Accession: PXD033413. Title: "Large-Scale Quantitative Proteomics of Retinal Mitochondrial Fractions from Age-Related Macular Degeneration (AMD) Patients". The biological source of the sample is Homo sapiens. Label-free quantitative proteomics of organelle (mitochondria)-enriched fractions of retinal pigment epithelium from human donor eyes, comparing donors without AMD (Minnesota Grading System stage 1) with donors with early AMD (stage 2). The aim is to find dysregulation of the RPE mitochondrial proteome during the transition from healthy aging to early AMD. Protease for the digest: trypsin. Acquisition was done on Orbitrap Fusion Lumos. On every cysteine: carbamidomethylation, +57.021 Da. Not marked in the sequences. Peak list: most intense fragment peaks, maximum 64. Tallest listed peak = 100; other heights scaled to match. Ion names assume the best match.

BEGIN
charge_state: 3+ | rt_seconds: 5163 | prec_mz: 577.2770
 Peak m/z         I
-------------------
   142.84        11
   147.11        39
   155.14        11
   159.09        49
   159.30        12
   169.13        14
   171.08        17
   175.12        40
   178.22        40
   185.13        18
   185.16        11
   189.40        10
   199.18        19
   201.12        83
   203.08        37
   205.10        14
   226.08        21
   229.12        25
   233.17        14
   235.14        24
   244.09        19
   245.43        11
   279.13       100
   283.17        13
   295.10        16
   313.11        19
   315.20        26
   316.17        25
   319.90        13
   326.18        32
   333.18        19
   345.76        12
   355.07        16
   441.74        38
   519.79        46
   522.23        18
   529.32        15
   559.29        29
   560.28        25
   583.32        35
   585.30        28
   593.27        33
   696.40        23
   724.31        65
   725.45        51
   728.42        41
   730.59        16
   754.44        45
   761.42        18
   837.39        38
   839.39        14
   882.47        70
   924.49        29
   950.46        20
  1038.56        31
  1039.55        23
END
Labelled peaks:
- 147.11: y1 +K
- 333.18: y3 +AD
- 583.32: y5 +HI
- 696.40: y6 +L
- 882.47: y7 +W
- 441.74: y7 2+
- 1038.56: y9 +GV
- 519.79: y9 2+
- 585.30: y10 2+ +M
- 313.11: b3-H2O
- 159.09: immonium W
Putative peptide: ESNETMGVWLHIADK (prob. 98%)
PTMs: none; Molecular formula: C75H116N20O25S; Mass error: -2.9 ppm; Share of listed intensity explained: 25%; Protein: Retinoid isomerohydrolase (RPE65, Q16518); Species: Homo sapiens; Neutral mass: 1728.809 Da; Residues the ladder does not order: E1-T5, G7-V8, H11-I12, A13-D14